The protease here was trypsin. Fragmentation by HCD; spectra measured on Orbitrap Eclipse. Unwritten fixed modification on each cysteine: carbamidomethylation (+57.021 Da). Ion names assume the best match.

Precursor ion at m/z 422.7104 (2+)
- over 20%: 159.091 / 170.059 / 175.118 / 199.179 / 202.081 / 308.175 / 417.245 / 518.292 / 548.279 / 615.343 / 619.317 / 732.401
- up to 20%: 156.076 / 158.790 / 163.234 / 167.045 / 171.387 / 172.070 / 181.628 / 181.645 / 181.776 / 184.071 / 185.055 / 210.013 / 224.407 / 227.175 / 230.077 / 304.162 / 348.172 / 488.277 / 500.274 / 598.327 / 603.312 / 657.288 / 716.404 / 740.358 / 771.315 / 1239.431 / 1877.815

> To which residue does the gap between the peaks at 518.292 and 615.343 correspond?
The gap comes to 97.051. The residue that fits is proline (P), residue mass 97.053.

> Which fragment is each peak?
175.118 (y1); 304.162 (y2); 417.245 (y3); 518.292 (y4); 615.343 (y5); 308.175 (y5^2+); 230.077 (b2); 202.081 (a2)

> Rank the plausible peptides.
NDPTIER, 0.99